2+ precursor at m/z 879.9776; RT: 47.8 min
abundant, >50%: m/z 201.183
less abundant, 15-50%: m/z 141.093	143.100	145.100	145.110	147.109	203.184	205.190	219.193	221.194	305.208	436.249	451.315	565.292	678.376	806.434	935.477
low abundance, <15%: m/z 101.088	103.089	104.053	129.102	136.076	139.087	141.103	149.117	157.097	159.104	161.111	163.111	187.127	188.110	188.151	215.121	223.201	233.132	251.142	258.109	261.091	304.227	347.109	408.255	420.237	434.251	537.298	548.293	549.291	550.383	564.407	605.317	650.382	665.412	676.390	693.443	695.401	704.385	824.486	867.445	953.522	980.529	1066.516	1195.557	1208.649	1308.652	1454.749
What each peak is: 451.315 is y1+, 693.443 is y3+, 824.486 is y4+, 953.522 is y5+, 436.249 is b1+, 565.292 is b2+, 678.376 is b3+, 806.434 is b4+, 935.477 is b5+, 1066.516 is b6+, 1195.557 is b7+, 1308.652 is b8+, 408.255 is a1+, 537.298 is a2+, 650.382 is a3+, 104.053 is Imm-M
Best candidate: [+304.2054]-MELQEMQ[+0.9840]LK[+304.2054], probability 50%; or [+304.2054]-MEIQEMQ[+0.9840]LK[+304.2054], probability 50%
These differ only by I and L, which have the same mass.
Neutral mass: 1757.941 Da

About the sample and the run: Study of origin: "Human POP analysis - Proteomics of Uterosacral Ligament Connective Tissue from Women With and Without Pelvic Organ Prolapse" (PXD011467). Organism of origin: Homo sapiens. Recorded for this sample: material: uterosacral ligament connective tissue. The proteins were cleaved with trypsin. The mass spectrometer used for acquisition was Q Exactive.